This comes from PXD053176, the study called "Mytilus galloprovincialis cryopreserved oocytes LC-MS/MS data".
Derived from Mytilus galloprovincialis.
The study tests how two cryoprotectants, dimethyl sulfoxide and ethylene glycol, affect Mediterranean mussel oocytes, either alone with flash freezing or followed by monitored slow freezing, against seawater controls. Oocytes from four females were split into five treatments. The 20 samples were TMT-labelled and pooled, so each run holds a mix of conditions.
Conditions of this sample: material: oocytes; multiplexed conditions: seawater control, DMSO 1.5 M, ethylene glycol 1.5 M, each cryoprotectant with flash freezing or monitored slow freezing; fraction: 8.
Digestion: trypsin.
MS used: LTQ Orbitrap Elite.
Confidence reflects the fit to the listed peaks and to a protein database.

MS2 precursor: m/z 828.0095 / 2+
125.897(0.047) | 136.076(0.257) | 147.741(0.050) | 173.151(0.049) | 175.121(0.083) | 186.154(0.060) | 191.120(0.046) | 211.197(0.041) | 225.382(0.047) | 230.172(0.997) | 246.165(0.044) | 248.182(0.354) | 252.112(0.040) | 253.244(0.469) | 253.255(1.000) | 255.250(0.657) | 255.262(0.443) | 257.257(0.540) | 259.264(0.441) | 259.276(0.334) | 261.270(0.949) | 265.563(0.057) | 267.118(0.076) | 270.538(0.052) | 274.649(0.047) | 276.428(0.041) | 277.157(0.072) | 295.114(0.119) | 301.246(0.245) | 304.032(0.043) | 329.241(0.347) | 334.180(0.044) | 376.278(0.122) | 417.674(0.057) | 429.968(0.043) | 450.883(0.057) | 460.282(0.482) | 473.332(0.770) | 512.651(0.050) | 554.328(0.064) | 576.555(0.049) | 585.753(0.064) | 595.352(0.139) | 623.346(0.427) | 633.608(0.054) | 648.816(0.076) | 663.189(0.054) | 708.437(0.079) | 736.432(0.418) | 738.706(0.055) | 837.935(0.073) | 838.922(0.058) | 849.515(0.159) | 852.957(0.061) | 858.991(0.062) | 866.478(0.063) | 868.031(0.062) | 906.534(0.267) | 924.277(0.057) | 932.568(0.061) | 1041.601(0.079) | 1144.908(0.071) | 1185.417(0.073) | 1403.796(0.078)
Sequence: [TMT6plex]-VMYLLGYIPK[TMT6plex]
Conf.: 99%
Modifications: a TMT 6/10/11-plex tag on the N-terminus and a TMT 6/10/11-plex tag on K10
Calculated mass: 1653.9934 Da
Cleavages seen: 8 of 9
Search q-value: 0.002
Protein match: Beta'-coat protein (MGAL_10B047961, A0A8B6CNW7)
Protein positions: 562-571
Order not fixed by the main ion series: Y7-I8
Fragment matches: y1 (376.278), y2 (473.332), b1 (329.241), b2 (460.282), b3 (623.346), b4 (736.432), b5 (849.515), b6 (906.534), a1 (301.246), a3 (595.352), a4 (708.437), int LGY (334.180), imm. Y (136.076), intact tag (230.172)